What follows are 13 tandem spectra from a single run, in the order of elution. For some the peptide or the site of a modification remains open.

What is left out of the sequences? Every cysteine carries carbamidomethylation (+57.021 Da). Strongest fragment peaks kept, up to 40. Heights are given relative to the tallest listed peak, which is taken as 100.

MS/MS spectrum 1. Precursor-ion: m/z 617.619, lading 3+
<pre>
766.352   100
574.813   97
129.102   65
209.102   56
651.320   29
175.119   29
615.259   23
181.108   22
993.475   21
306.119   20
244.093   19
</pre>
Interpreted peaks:
- 175.119: y1
- 651.320: y5
- 766.352: y6
- 993.475: y8
- 209.102: b2
- 615.259: b5
- 306.119: b3-H2O
- 181.108: a2
- 244.093: int. DQ
Sequences that fit:
1) HADQYKDQVDKM[Dioxidation]NAR | 35%
2) another sequence or form | 65%
Precursor neutral mass: 1849.835 Da

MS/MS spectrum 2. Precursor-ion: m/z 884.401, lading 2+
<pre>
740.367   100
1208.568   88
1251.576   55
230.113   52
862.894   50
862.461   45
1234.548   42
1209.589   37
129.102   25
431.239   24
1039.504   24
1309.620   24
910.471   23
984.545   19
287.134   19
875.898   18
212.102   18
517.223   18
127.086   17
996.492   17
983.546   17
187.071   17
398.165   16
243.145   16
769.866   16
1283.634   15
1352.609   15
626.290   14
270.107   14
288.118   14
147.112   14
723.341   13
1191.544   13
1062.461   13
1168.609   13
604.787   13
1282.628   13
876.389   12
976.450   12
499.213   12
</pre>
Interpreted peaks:
- 147.112: y1
- 1251.576: y9
- 626.290: y9 2+
- 1352.609: y10
- 187.071: b2
- 288.118: b3
- 517.223: b5
- 129.102: y1-H2O
- 1234.548: y9-NH3
- 270.107: b3-H2O
- 398.165: b4-H2O
- 499.213: b5-H2O
Sequences that fit:
1) ADTQTPDECREFK[Carbamyl]K | 80%
2) another sequence or form | 20%
Precursor neutral mass: 1766.787 Da

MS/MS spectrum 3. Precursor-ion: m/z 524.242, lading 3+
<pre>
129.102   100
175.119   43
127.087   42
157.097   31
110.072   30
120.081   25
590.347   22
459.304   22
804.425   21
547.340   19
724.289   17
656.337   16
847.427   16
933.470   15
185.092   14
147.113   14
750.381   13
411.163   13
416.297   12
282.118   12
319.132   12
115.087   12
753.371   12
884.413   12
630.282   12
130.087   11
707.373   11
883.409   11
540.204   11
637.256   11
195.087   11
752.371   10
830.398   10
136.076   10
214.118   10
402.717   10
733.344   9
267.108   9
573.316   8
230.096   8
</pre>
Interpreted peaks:
- 175.119: y1
- 459.304: y3
- 590.347: y4
- 750.381: y5
- 847.427: y6
- 185.092: b2
- 724.289: b7
- 573.316: y4-NH3
- 733.344: y5-NH3
- 830.398: y6-NH3
- 157.097: a2
- 282.118: int. SGH
- 411.163: int. SGHE
- 637.256: int. PSGHEE
- 110.072: H immonium
Sequences that fit:
1) SPSGHEEPCMLK[Carbamyl]R | 90%
Formula: C63H103N21O22S2
Theoretical neutral mass: 1569.7028 Da
Precursor neutral mass: 1569.704 Da
Order not shown by the fragments: S1-P2, S3-E7, L11-K12

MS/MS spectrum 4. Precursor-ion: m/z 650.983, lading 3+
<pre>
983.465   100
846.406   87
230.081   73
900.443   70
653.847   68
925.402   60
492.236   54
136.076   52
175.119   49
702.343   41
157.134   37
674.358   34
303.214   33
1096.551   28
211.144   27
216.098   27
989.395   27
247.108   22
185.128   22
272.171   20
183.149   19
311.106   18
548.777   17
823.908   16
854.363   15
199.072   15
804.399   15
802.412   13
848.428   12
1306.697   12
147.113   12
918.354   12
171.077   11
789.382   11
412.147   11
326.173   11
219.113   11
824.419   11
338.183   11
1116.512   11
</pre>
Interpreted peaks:
- 175.119: y1
- 674.358: y6
- 789.382: y7
- 846.406: y8
- 983.465: y9
- 492.236: y9 2+
- 1096.551: y10
- 548.777: y10 2+
- 1306.697: y12
- 653.847: y12 2+
- 804.399: y15 2+
- 216.098: b2
- 199.072: b2-NH3
- 183.149: int. PL-CO
- 211.144: int. PL
- 326.173: int. DPL
Sequences that fit:
1) TNQDADPLIHGDSQNAVR | 75%
2) another sequence or form | 25%
Precursor neutral mass: 1949.927 Da

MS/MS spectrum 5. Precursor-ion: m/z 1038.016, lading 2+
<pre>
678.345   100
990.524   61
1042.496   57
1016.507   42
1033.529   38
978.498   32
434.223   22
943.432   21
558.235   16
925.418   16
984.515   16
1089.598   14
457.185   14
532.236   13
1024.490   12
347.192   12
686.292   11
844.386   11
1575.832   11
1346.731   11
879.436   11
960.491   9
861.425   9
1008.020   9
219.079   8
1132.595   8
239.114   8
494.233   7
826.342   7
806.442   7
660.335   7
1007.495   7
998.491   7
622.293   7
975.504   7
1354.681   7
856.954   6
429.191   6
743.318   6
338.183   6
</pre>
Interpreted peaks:
- 347.192: y3
- 434.223: y4
- 678.345: y6
- 1033.529: y9
- 1132.595: y10
- 219.079: b2
- 457.185: b4
- 558.235: b5
- 686.292: b6
- 743.318: b7
- 943.432: b9
- 1042.496: b10
- 660.335: y6-H2O
- 1016.507: y9-NH3
- 494.233: b5-CH4SO
- 622.293: b6-CH4SO
- 826.342: b8-H2O
- 879.436: b9-CH4SO
- 925.418: b9-H2O
- 978.498: b10-CH4SO
- 1024.490: b10-H2O
- 429.191: a4
- 239.114: int. TH
- 532.236: int. PFSAE
Sequences that fit:
1) M[Oxidation]ATHTQGTVVPSK[Carbamyl]PFSAEK | 85%
2) another sequence or form | 15%
Formula: C89H143N25O30S
Theoretical neutral mass: 2074.0153 Da
Precursor neutral mass: 2074.017 Da
Order not shown by the fragments: M1-A2, T3-H4, T8-V9, P11-K13, P14-F15, A17-K19

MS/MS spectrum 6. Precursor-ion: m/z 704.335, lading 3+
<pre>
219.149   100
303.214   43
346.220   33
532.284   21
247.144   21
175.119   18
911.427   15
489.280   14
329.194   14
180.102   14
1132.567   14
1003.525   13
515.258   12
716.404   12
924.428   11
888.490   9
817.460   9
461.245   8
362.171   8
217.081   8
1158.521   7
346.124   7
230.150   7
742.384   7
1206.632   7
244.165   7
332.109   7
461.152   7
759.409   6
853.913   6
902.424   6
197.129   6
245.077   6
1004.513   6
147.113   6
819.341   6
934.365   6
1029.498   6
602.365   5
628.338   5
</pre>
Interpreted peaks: nothing assigned
Sequences that fit: unassigned
Precursor neutral mass: 2109.983 Da

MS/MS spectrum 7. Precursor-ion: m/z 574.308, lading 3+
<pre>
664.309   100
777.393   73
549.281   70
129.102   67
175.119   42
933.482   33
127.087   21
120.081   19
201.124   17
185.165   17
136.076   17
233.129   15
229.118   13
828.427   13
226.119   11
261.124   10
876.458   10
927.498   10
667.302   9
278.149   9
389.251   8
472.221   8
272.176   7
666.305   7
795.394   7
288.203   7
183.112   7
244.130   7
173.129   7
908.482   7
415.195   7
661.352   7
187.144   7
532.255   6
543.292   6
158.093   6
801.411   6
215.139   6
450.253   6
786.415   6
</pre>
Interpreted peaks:
- 175.119: y1
- 288.203: y2
- 389.251: y3
- 549.281: y4
- 664.309: y5
- 777.393: y6
- 876.458: y7
- 933.482: y8
- 661.352: y11 2+
- 229.118: b2
- 158.093: y1-NH3
- 532.255: y4-NH3
- 828.427: b7-NH3
- 927.498: b8-NH3
- 201.124: a2
- 187.144: int. TL-CO
- 215.139: int. TL
- 233.129: int. PY-CO
- 261.124: int. PY
- 136.076: Y immonium
Sequences that fit:
1) LDK[Carbamyl]PYKGVIDCTLR | 75%
2) LDKPYK[Carbamyl]GVIDCTLR | 15%
Localization is not certain.
Precursor neutral mass: 1719.902 Da

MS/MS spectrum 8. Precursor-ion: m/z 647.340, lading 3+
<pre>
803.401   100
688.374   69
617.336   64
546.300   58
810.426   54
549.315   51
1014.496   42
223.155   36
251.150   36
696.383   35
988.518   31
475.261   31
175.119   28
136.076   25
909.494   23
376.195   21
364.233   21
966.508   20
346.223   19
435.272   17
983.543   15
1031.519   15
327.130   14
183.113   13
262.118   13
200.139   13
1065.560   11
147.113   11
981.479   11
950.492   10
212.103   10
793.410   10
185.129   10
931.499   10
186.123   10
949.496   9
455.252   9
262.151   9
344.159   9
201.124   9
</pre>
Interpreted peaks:
- 175.119: y1
- 262.151: y2
- 376.195: y3
- 475.261: y4
- 546.300: y5
- 617.336: y6
- 688.374: y7
- 803.401: y8
- 1031.519: y10
- 251.150: b2
- 364.233: b3
- 435.272: b4
- 549.315: b5
- 696.383: b6
- 810.426: b7
- 909.494: b8
- 455.252: b8 2+
- 966.508: b9
- 1014.496: y10-NH3
- 346.223: b3-H2O
- 949.496: b9-NH3
- 223.155: a2
- 185.129: int. LA
- 262.118: int. NF
- 344.159: int. GK[Carbamyl]D
- 950.492: b9-NH3 iso1
Sequences that fit:
1) HILANFNVGK[Carbamyl]DAAAVNSR | 90%
Formula: C83H134N28O26
Theoretical neutral mass: 1939.0024 Da
Precursor neutral mass: 1938.998 Da
Order not shown by the fragments: H1-I2

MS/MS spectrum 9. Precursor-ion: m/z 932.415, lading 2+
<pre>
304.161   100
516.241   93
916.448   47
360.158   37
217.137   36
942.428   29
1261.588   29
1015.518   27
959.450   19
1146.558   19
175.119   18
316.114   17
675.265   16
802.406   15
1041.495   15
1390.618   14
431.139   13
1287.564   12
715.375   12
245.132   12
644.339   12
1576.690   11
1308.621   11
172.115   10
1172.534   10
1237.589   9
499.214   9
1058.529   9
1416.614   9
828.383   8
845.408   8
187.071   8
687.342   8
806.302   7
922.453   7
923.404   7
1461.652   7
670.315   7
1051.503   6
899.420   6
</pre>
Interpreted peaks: nothing assigned
Sequences that fit: no confident match
Precursor neutral mass: 1862.815 Da

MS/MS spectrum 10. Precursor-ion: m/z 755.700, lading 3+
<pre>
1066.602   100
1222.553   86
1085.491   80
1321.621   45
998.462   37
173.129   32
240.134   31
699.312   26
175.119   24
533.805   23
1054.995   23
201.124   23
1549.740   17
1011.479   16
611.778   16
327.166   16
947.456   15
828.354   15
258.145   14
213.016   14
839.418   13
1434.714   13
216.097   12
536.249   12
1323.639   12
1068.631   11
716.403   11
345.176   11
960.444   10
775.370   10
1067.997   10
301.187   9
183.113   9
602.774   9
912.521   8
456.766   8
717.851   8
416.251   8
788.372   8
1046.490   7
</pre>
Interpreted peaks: nothing assigned
Sequences that fit: unassigned
Precursor neutral mass: 2264.078 Da

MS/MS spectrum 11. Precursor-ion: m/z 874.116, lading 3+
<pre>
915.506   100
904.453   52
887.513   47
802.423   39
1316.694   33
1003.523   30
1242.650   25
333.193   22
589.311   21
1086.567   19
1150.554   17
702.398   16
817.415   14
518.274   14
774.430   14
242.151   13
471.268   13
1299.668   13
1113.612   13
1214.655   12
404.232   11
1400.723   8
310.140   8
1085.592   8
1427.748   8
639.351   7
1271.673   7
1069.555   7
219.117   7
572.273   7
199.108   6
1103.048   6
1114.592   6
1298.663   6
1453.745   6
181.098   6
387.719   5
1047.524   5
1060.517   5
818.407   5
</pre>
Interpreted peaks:
- 333.193: y2
- 404.232: y3
- 518.274: y4
- 589.311: y5
- 702.398: y6
- 817.415: y7
- 904.453: y8
- 1003.523: y9
- 1150.554: y10
- 471.268: b4
- 802.423: b7
- 915.506: b8
- 1113.612: b10
- 1242.650: b11
- 1299.668: b12
- 1086.567: y10-CH4SO
- 1453.745: b13-NH3
- 774.430: a7
- 887.513: a8
- 1214.655: a11
- 1271.673: a12
- 181.098: int. PT-H2O
- 199.108: int. PT
Sequences that fit:
1) LSNRPAYLPTEGK[Carbamyl]M[Oxidation]VSDIANAWK | 90%
Formula: C115H182N32O36S
Theoretical neutral mass: 2619.3115 Da
Precursor neutral mass: 2619.326 Da
Order not shown by the fragments: L1-R4, P5-Y7, P9-T10, W22-K23

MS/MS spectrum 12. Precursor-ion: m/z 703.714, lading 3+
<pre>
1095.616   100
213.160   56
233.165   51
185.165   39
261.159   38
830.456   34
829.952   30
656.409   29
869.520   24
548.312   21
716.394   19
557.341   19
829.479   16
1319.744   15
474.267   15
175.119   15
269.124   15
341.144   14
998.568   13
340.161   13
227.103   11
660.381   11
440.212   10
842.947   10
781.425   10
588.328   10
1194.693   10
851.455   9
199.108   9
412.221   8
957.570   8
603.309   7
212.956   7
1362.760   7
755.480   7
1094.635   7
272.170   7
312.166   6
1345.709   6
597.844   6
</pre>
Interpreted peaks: nothing assigned
Sequences that fit: unassigned
Precursor neutral mass: 2108.120 Da

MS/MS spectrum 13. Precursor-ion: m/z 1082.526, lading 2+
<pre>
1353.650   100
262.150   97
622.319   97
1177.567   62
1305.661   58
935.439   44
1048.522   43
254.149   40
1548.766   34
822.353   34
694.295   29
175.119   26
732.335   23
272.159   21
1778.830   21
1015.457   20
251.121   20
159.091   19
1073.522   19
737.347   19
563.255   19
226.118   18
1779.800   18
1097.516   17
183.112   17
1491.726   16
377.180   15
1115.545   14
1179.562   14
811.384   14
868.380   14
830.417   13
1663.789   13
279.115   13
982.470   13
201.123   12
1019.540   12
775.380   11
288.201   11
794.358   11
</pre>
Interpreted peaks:
- 175.119: y1
- 262.150: y2
- 377.180: y3
- 563.255: y4
- 694.295: y5
- 822.353: y6
- 935.439: y7
- 1048.522: y8
- 1177.567: y9
- 1305.661: y10
- 1491.726: y11
- 1548.766: y12
- 1663.789: y13
- 1778.830: y14
- 201.123: b2
- 272.159: b3
- 1115.545: b10
- 183.112: b2-H2O
- 254.149: b3-H2O
- 1097.516: b10-H2O
- 1073.522: precursor-NH3 2+
- 159.091: W immonium
Sequences that fit:
1) LSALDDGWKELLQMWDSR isolated at M+1 | 90%
Formula: C96H147N25O30S
Theoretical neutral mass: 2162.0466 Da
Precursor neutral mass: 2163.037 Da (M+1 peak)
Order not shown by the fragments: L1-S2

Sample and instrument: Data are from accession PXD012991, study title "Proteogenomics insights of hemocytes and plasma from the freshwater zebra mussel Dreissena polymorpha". Sample species: Dreissena polymorpha. The protease used was trypsin. Data were collected on Q Exactive.